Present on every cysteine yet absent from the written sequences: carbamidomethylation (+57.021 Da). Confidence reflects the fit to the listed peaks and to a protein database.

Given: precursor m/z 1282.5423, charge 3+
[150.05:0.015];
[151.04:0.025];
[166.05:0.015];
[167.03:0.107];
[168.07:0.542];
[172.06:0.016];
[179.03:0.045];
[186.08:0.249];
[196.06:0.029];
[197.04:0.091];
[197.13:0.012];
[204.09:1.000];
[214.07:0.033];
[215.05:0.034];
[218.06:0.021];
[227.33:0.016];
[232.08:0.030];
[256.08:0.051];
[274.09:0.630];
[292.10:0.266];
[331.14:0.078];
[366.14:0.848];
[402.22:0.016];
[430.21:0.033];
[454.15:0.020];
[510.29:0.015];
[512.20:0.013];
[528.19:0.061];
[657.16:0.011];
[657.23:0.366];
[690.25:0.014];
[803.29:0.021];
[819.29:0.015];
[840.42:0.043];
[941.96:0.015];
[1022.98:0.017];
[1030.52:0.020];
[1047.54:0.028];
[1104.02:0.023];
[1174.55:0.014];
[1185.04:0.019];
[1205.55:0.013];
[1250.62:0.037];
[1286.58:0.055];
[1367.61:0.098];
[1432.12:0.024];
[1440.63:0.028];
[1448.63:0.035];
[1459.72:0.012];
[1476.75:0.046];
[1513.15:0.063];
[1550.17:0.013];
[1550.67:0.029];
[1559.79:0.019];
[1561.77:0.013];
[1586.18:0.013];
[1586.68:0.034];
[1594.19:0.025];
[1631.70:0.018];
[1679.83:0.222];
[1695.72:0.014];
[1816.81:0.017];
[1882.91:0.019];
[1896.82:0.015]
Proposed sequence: CGLVPVLAENYNK plus an N-glycan near 2368 Da; its composition is open, taking the precursor as the M+1 isotope peak (0.90)
Precursor neutral mass: 3844.605 Da
Assignments: 204.09 -> HexNAc oxonium, 366.14 -> HexHexNAc oxonium, 274.09 -> NeuAc-H2O oxonium, 168.07 -> HexNAc-2H2O oxonium, 657.23 -> HexHexNAcNeuAc oxonium, 292.10 -> NeuAc oxonium, 186.08 -> HexNAc-H2O oxonium, 1679.83 -> Y1, 331.14 -> b3, 528.19 -> Hex2HexNAc oxonium, 1476.75 -> Y0, 840.42 -> Y1²⁺, 430.21 -> b4, 1047.54 -> y9, 1104.02 -> Y4²⁺, 218.06 -> b2, 1030.52 -> y9-NH3, 1882.91 -> Y2, 1185.04 -> Y5²⁺, 1022.98 -> Y3²⁺, 402.22 -> a4, 941.96 -> Y2²⁺, 510.29 -> int(PVLAE), 512.20 -> HexHexNAcFuc oxonium, 197.13 -> int(VP)

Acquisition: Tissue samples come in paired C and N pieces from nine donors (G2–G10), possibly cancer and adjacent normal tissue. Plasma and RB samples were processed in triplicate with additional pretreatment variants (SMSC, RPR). Recorded for this sample: material: plasma. The proteins underwent trypsin digestion. Fragmentation: HCD.